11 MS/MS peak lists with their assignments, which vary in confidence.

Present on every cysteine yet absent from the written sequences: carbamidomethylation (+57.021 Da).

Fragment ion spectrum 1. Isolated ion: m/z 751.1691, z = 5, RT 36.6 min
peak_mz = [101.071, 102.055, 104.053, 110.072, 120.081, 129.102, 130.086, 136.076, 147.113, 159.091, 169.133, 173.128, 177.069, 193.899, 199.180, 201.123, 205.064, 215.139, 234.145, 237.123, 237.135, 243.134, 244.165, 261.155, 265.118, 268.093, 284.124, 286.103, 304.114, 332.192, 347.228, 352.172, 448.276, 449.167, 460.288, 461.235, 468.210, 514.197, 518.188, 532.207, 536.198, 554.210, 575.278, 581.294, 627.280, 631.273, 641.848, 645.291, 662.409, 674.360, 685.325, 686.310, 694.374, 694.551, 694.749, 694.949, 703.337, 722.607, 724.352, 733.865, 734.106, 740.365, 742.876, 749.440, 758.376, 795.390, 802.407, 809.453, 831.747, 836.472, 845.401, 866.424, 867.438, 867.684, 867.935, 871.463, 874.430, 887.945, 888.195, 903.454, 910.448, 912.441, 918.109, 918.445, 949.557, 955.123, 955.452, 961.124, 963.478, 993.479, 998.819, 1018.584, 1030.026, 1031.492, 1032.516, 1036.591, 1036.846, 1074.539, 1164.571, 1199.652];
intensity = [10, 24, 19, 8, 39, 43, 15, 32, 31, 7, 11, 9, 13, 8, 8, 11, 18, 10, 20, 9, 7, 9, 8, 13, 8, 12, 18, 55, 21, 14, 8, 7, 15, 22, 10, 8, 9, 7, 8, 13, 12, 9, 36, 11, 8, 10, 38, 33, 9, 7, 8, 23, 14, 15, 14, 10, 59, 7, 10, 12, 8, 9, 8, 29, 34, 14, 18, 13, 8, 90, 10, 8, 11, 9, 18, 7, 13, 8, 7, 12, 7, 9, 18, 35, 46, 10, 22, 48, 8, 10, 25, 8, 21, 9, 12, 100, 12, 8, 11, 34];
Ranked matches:
1) M(ox)GPTELLIEMEDWKGDKVKAHYGGFTVQNEANK (near certain)
Interpreted peaks:
- immonium Q, 101.07
- immonium E, 102.06
- immonium M, 104.05
- immonium H, 110.07
- immonium F, 120.08
- y1-H2O, 129.10
- y1-NH3, 130.09
- immonium Y, 136.08
- y1, 147.11
- immonium W, 159.09
- a2, 177.07
- b2, 205.06
- y2, 261.16
- y3, 332.19
- y6++, 352.17
- y4, 461.24
- b5-CH4SO, 468.21
- b5-H2O, 514.20
- b5, 532.21
- y5, 575.28
- b6-CH4SO, 581.29
- b6-H2O, 627.28
- b6, 645.29
- y6-H2O, 685.33
- y6-NH3, 686.31
- b7-CH4SO, 694.37
- y6, 703.34
- b7-H2O, 740.37
- b7, 758.38
- y7, 802.41
- b14++, 845.40
- b8, 871.46
- y23+++, 874.43
- y8, 903.45
- y24+++, 918.11
- y24+++ isotope, 918.45
- y25+++, 961.12
- y26+++, 998.82
- y9-H2O, 1032.52
- y11, 1164.57

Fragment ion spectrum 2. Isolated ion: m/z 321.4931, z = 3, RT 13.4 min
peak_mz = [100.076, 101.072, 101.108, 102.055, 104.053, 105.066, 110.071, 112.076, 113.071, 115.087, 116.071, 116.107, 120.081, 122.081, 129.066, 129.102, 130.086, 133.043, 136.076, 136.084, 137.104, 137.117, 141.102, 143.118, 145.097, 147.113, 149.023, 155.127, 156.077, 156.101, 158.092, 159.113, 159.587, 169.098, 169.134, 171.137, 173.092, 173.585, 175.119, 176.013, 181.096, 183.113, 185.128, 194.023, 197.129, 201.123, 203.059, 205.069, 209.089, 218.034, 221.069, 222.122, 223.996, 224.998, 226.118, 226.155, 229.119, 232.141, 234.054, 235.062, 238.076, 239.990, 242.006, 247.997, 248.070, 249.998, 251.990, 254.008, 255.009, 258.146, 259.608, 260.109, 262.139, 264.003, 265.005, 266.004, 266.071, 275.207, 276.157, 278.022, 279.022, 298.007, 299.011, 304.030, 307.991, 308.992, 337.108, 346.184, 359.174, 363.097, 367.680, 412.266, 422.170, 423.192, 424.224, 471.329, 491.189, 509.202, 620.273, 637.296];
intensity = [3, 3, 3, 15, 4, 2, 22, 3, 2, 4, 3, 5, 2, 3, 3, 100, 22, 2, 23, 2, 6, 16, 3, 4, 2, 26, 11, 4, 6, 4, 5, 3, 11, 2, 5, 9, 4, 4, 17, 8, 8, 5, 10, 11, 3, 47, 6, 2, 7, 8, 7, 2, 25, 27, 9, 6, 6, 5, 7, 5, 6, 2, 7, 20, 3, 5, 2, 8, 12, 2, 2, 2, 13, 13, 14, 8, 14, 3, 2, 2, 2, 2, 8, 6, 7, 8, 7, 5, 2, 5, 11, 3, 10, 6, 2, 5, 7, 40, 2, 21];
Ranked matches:
1) VEPKSCDK (near certain)
Interpreted peaks:
- immonium K, 101.11
- immonium E, 102.06
- y1-H2O, 129.10
- y1-NH3, 130.09
- immonium C(cam), 133.04
- y1, 147.11
- a2, 201.12
- b2, 229.12
- y2, 262.14
- int SCD, 363.10
- y6++, 367.68
- y3, 422.17
- y7-H2O++, 423.19
- y4-H2O, 491.19
- y4, 509.20
- y5-NH3, 620.27
- y5, 637.30

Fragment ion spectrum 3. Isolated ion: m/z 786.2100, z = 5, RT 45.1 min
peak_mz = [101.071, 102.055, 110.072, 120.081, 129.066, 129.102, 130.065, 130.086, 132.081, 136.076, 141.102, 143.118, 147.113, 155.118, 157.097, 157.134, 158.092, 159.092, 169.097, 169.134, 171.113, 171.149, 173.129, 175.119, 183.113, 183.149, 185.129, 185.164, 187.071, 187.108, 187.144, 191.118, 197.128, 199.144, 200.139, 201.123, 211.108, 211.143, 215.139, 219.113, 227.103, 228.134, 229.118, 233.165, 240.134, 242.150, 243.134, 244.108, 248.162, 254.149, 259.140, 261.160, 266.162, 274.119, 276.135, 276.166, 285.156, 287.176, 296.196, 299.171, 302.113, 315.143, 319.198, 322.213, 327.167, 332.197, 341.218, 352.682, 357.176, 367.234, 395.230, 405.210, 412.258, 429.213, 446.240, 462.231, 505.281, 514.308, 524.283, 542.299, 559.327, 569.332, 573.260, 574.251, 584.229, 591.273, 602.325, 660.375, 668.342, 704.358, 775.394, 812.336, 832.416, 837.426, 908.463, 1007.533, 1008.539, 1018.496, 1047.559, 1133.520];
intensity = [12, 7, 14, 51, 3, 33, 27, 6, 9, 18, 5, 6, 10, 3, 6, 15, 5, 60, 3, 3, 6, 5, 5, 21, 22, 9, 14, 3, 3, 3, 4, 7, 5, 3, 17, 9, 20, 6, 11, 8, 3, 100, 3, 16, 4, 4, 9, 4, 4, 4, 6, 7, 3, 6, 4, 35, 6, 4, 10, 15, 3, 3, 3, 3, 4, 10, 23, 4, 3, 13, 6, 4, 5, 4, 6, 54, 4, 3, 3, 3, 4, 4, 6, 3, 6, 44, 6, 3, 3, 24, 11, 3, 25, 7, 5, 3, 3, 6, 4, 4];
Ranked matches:
1) LNLAFIANLFNRYPALHKPENQDIDWGALEGETR selected as M+1 (likely)
Interpreted peaks:
- immonium Q, 101.07
- immonium E, 102.06
- immonium H, 110.07
- immonium F, 120.08
- int GA, 129.07
- immonium Y, 136.08
- int PA-CO, 141.10
- int LA-CO, 157.13
- y1-NH3, 158.09
- immonium W, 159.09
- int PA, 169.10
- y1, 175.12
- int LA, 185.13
- int EG, 187.07
- int AF-CO, 191.12
- a2, 200.14
- int DI-CO, 201.12
- b2-NH3, 211.11
- int LE-CO, 215.14
- int AF, 219.11
- int PE, 227.10
- b2, 228.13
- int DI, 229.12
- int FI-CO, 233.17
- int GAL, 242.15
- int LE, 243.13
- int WG, 244.11
- y2-NH3, 259.14
- int FI, 261.16
- int HK, 266.16
- int DW-CO, 274.12
- y2, 276.17
- int NLA, 299.17
- int DW, 302.11
- int WGA, 315.14
- int LAF, 332.20
- b3, 341.22
- y6++, 352.68
- int QDI, 357.18
- b4-NH3, 395.23
- y3, 405.21
- b4, 412.26
- int NLAF, 446.24
- y4, 462.23
- b5-NH3, 542.30
- b5, 559.33
- y5-H2O, 573.26
- y5-NH3, 574.25
- int PENQD, 584.23
- y5, 591.27
- y6, 704.36
- y7, 775.39
- y8, 832.42
- y9, 1018.50
- y10, 1133.52

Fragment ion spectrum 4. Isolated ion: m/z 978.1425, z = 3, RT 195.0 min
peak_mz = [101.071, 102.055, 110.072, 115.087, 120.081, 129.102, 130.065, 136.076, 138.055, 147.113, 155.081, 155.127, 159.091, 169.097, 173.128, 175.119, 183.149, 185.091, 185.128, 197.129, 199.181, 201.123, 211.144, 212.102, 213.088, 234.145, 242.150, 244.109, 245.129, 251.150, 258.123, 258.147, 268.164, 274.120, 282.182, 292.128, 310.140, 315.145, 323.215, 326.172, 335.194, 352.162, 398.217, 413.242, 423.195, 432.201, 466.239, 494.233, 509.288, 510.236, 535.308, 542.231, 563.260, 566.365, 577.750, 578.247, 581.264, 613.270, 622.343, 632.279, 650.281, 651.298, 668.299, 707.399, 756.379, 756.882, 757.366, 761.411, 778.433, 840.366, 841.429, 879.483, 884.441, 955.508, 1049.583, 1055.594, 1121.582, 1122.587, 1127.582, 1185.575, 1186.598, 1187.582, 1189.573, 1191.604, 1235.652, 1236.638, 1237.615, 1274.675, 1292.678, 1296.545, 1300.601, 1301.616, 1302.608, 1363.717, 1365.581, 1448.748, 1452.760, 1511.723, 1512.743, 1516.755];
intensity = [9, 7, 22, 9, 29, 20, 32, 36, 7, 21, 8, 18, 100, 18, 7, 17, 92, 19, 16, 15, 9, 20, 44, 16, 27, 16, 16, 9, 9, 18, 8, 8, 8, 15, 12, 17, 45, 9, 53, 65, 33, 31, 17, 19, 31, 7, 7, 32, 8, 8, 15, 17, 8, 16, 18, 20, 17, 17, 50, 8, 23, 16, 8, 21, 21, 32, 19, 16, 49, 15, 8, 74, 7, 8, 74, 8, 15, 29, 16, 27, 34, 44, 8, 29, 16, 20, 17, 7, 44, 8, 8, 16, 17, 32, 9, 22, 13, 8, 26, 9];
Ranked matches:
1) DVHAASSPGM(ox)GGAAASWAGWAVTGVSSLTSK (near certain)
Interpreted peaks:
- immonium H, 110.07
- y1-H2O, 129.10
- y1, 147.11
- y3-H2O++, 159.09
- b4++, 212.10
- y2, 234.15
- int VTG, 258.15
- int WAG, 315.15
- y3, 335.19
- b3, 352.16
- b4, 423.20
- a5, 466.24
- b5, 494.23
- y5, 535.31
- b12++, 542.23
- b6-H2O, 563.26
- b13++, 577.75
- b13++ isotope, 578.25
- b6, 581.26
- b14++, 613.27
- y6, 622.34
- b7-H2O, 650.28
- b7, 668.30
- y8-NH3, 761.41
- y8, 778.43
- b19-H2O++, 840.37
- y9, 879.48
- y11, 1049.58
- y12, 1235.65
- y13-H2O, 1274.68
- y13, 1292.68
- b15, 1296.55
- y14, 1363.72
- b16-H2O, 1365.58

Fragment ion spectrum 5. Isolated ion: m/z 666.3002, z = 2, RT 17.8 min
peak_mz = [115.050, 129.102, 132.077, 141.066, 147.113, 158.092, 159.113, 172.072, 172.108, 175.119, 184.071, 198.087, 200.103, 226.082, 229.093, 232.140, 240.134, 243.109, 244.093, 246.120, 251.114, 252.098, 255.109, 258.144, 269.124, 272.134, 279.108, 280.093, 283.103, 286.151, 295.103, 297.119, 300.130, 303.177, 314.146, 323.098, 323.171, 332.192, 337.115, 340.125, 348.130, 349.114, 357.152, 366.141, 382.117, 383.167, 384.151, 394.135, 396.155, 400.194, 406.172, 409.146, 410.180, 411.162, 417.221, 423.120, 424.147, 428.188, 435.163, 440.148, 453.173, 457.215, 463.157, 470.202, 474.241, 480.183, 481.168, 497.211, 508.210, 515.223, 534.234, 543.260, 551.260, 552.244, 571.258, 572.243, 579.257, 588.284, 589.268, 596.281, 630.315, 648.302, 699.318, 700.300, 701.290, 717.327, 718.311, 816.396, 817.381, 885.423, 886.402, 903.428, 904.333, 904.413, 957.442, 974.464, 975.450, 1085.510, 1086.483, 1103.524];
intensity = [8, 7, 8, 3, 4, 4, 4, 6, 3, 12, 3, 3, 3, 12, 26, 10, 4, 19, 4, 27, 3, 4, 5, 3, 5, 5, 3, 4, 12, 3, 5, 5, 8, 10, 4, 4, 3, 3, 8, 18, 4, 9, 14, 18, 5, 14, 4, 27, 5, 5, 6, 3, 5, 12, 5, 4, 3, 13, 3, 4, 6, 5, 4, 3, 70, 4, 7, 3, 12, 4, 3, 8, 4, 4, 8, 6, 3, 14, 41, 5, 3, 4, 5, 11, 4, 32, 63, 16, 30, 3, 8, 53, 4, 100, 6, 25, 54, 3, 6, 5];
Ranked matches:
1) GGNQASVEN(deam)GNAGR (near certain)
Interpreted peaks:
- b2, 115.05
- y1-NH3, 158.09
- int GN, 172.07
- int QA-CO, 172.11
- y1, 175.12
- int QA, 200.10
- b3, 229.09
- y2, 232.14
- int ASV-H2O, 240.13
- int NQ, 243.11
- int ASV, 258.14
- y3-NH3, 286.15
- int GNQ, 300.13
- y3, 303.18
- int NQA, 314.15
- b4-NH3, 340.13
- b4, 357.15
- y4-NH3, 400.19
- b5-H2O, 410.18
- b5-NH3, 411.16
- y4, 417.22
- b5, 428.19
- y5-NH3, 457.22
- y5, 474.24
- b6-H2O, 497.21
- b6, 515.22
- y6-NH3, 572.24
- y6, 589.27
- b7-H2O, 596.28
- y7-H2O, 700.30
- y7-NH3, 701.29
- y7, 718.31
- y8, 817.38
- y9-H2O, 886.40
- y9, 904.41
- y10-H2O, 957.44
- y10, 975.45
- y11-NH3, 1086.48

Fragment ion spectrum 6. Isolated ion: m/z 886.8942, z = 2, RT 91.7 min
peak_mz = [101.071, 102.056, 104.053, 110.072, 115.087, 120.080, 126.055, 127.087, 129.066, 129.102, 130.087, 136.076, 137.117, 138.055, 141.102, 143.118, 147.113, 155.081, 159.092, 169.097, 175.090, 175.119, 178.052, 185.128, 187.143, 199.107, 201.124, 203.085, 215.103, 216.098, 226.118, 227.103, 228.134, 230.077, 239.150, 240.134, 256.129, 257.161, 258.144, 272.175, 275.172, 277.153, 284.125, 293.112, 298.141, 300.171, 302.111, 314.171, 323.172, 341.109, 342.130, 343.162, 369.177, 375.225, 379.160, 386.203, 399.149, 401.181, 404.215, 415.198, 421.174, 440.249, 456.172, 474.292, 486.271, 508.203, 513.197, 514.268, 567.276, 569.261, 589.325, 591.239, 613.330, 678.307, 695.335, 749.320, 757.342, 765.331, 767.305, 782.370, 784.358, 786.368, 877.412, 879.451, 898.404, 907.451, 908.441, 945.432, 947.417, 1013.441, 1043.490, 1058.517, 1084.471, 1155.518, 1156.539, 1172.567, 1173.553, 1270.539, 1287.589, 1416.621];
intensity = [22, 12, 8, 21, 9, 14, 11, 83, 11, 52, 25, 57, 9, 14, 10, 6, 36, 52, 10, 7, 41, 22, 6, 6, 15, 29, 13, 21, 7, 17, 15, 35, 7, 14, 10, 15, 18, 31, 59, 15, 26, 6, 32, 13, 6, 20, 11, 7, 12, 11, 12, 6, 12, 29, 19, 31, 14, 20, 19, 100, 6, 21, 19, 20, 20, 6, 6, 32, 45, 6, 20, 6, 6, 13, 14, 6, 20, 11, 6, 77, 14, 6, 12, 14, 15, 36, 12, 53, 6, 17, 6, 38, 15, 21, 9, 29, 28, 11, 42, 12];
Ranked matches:
1) AMGPENN(deam)LYSQYEQK (toss-up)
2) AMGPEN(deam)NLYSQYEQK (toss-up)
The peaks do not settle the modification site.
Interpreted peaks for the first candidate:
- immonium Q, 101.07
- immonium E, 102.06
- immonium M, 104.05
- y1-H2O, 129.10
- y1-NH3, 130.09
- immonium Y, 136.08
- y1, 147.11
- a2, 175.09
- b2, 203.09
- y2-H2O, 257.16
- y2-NH3, 258.14
- y2, 275.17
- int GPE, 284.13
- int NN(deam)L, 343.16
- int YSQ, 379.16
- y3-H2O, 386.20
- y3, 404.22
- int QYE, 421.17
- int PENN(deam), 456.17
- int SQYE, 508.20
- y4, 567.28
- int PENN(deam)L, 569.26
- y5-NH3, 678.31
- y5, 695.34
- y12++, 757.34
- y6-NH3, 765.33
- y6, 782.37
- y7, 945.43
- y8, 1058.52
- y9-H2O, 1155.52
- y9, 1173.55
- y10, 1287.59
- y11, 1416.62

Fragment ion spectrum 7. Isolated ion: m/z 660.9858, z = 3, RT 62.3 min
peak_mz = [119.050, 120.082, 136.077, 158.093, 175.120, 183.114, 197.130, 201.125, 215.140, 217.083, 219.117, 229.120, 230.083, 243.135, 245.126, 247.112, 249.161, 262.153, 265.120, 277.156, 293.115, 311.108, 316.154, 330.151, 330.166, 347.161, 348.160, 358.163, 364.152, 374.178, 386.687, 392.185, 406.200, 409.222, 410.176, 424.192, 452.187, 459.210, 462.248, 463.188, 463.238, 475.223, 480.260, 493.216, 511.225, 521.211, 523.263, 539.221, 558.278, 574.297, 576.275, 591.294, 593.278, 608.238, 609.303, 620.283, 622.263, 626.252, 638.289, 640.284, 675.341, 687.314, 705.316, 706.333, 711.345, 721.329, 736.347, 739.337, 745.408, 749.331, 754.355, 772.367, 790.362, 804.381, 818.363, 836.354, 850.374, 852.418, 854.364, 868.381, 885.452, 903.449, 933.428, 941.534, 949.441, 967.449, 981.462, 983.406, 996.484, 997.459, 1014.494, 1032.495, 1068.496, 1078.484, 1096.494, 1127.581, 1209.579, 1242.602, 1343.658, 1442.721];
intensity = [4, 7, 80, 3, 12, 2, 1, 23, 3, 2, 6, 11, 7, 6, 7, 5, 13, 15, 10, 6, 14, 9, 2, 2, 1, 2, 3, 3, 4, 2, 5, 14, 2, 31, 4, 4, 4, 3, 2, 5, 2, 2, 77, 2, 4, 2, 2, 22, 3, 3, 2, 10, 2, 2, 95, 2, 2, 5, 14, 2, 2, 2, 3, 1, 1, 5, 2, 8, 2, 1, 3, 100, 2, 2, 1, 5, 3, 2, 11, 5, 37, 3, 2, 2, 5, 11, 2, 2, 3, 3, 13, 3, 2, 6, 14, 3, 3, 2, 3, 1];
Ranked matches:
1) DLYM(ox)VTDLELYEAFSR (near certain)
Interpreted peaks:
- immonium F, 120.08
- immonium Y, 136.08
- y1-NH3, 158.09
- y1, 175.12
- a2, 201.13
- int LE-CO, 215.14
- int TD, 217.08
- int M(ox)V-CO, 219.12
- b2, 229.12
- int LE, 243.14
- y2-NH3, 245.13
- int M(ox)V, 247.11
- int LY-CO, 249.16
- y2, 262.15
- int YE-CO, 265.12
- int LY, 277.16
- int YE, 293.12
- int YM(ox), 311.11
- int VTD, 316.15
- int M(ox)VT-H2O, 330.15
- int TDL, 330.17
- int M(ox)VT, 348.16
- int DLE, 358.16
- int YEA, 364.15
- y6++, 386.69
- b3, 392.19
- int ELY, 406.20
- y3, 409.22
- int YM(ox)V, 410.18
- int LYM(ox), 424.19
- int TDLE, 459.21
- y4-H2O, 462.25
- int M(ox)VTD, 463.19
- b4-CH4SO, 475.22
- y4, 480.26
- a4, 511.23
- b4-H2O, 521.21
- int LYM(ox)V, 523.26
- b4, 539.22
- y5-H2O, 591.29
- y5, 609.30
- b5-H2O, 620.28
- b5, 638.29
- b6-CH4SO, 675.34
- a6, 711.35
- b6-H2O, 721.33
- b6, 739.34
- y6-H2O, 754.36
- y6, 772.37
- b7-CH4SO, 790.36
- b7-H2O, 836.35
- b7, 854.36
- y7, 885.45
- b8-CH4SO, 903.45
- b8-H2O, 949.44
- b8, 967.45
- y8-H2O, 996.48
- y8, 1014.49
- b9-CH4SO, 1032.50
- a9, 1068.50
- b9-H2O, 1078.48
- b9, 1096.49
- y9, 1127.58
- b10, 1209.58
- y10, 1242.60
- y11, 1343.66
- y12, 1442.72

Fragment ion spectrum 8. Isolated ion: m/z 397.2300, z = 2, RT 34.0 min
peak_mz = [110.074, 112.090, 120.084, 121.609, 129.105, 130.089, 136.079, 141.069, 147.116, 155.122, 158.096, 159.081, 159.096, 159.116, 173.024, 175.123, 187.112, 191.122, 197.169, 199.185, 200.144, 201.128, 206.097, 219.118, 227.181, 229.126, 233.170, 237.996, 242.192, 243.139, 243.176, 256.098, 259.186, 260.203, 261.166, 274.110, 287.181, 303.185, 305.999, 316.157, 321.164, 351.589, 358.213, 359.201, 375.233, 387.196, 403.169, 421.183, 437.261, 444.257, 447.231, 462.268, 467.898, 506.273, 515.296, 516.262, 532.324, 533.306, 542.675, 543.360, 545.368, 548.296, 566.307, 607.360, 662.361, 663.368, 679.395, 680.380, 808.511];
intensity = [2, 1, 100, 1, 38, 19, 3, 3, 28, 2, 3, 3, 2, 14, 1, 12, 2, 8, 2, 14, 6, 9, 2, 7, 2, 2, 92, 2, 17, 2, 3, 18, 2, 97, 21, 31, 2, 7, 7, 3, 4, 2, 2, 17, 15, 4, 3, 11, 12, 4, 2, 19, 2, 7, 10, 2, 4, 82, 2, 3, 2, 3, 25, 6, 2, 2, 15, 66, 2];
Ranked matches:
1) IFASN(deam)LK (toss-up)
Interpreted peaks:
- y5-NH3, 516.26
- y6-H2O, 662.36

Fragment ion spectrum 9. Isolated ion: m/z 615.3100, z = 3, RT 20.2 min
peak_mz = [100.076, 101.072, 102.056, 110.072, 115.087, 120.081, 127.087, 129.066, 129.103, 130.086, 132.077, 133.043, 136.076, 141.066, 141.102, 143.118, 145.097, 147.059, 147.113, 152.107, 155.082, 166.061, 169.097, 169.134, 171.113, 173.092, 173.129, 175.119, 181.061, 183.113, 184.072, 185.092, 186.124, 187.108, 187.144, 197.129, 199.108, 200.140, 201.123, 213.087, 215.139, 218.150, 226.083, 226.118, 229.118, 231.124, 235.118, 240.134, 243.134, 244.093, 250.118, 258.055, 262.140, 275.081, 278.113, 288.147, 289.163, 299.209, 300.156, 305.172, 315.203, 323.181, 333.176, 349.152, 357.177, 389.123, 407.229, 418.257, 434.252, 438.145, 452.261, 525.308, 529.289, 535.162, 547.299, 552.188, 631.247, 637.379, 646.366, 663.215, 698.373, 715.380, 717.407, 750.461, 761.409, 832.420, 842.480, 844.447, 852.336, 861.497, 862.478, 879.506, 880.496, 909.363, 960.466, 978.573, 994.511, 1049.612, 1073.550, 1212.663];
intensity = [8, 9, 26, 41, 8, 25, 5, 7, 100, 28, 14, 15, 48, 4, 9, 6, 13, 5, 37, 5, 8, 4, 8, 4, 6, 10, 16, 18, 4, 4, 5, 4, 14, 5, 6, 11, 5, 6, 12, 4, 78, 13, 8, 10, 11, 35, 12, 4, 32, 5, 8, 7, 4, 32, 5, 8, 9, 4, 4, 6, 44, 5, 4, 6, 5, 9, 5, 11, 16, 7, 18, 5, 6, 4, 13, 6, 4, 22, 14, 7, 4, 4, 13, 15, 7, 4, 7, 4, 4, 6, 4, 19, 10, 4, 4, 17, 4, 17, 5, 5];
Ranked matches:
1) LENCNYAVELGKHPAK selected as M+1 (very likely)
Interpreted peaks:
- immonium E, 102.06
- immonium H, 110.07
- y1-H2O, 129.10
- y1-NH3, 130.09
- immonium C(cam), 133.04
- immonium Y, 136.08
- y1, 147.11
- y2-H2O, 200.14
- y2-NH3, 201.12
- a2, 215.14
- y2, 218.15
- b2, 243.13
- int LGK, 299.21
- int AVE, 300.16
- y3, 315.20
- int GKH, 323.18
- int NYA, 349.15
- b3, 357.18
- int NCN, 389.12
- y4-H2O, 434.25
- int CNY, 438.15
- y4, 452.26
- y10++, 525.31
- int NCNY, 552.19
- b5, 631.25
- y6, 637.38
- y7, 750.46
- y8-H2O, 861.50
- y8-NH3, 862.48
- y8, 879.51
- y9, 978.57
- y10, 1049.61
- y11, 1212.66

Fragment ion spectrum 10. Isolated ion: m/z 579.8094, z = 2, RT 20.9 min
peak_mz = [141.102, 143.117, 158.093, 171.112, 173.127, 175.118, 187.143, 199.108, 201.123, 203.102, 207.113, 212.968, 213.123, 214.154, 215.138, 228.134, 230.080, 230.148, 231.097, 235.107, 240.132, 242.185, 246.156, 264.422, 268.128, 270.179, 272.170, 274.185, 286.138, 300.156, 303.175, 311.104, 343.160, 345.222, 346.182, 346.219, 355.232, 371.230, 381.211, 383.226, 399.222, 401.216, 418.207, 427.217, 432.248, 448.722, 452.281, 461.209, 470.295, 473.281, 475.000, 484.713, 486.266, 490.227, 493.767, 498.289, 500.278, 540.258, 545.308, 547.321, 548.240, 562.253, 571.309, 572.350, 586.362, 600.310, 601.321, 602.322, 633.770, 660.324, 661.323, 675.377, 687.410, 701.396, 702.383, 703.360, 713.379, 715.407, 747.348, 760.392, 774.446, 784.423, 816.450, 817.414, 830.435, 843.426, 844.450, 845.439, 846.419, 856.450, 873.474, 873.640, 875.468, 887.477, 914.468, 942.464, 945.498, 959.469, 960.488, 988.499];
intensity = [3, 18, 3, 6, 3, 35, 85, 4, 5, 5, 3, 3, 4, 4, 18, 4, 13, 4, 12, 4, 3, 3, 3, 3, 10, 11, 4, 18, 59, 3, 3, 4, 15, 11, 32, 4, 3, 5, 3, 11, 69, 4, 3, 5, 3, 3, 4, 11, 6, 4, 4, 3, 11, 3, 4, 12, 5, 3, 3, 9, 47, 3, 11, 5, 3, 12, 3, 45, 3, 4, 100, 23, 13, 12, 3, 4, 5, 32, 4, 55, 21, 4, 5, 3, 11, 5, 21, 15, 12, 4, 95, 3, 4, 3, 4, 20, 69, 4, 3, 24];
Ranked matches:
1) (ac)-KDLVLSDGNR (very likely)
Interpreted peaks:
- a1, 143.12
- y1-NH3, 158.09
- b1, 171.11
- int LS-CO, 173.13
- y1, 175.12
- int LS, 201.12
- b2-H2O, 268.13
- b2, 286.14
- y3, 346.18
- a3, 371.23
- b3-H2O, 381.21
- b3, 399.22
- b8-NH3++, 427.22
- y4, 461.21
- a4, 470.30
- b4, 498.29
- y5, 548.24
- y6, 661.32
- y7, 760.39
- y8-NH3, 856.45
- y8, 873.47
- y9, 988.50

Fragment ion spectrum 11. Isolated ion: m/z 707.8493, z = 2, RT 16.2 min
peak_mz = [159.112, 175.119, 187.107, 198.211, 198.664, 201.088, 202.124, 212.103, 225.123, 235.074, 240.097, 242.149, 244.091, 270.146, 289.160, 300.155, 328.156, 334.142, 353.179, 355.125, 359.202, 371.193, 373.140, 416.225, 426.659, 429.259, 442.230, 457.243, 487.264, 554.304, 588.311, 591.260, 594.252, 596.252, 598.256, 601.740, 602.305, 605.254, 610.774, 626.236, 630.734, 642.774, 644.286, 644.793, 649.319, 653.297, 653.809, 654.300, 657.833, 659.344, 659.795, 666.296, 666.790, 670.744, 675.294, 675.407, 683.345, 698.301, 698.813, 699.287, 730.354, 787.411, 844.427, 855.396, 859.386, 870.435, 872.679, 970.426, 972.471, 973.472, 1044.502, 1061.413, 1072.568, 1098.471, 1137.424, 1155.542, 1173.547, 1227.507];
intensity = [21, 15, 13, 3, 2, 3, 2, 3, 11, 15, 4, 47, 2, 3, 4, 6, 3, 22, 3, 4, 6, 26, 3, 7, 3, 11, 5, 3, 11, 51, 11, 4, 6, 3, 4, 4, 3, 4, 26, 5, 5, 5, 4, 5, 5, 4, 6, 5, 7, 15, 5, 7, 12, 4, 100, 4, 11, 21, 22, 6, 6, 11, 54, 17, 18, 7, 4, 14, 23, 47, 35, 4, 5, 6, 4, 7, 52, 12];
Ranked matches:
1) (ac)-AKEAEGGAATAGPSR (near certain)
Interpreted peaks:
- y1, 175.12
- b2-NH3, 225.12
- b2, 242.15
- int EGG, 244.09
- b3-H2O, 353.18
- y3, 359.20
- b3, 371.19
- y4, 416.23
- b4, 442.23
- y5, 487.26
- y6, 588.31
- y7, 659.34
- y9, 787.41
- y10, 844.43
- y11, 973.47
- y12, 1044.50
- y13-H2O, 1155.54
- y13, 1173.55

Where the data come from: The sample originates from Homo sapiens. Protease for the digest: trypsin. Method used for fragmentation: HCD.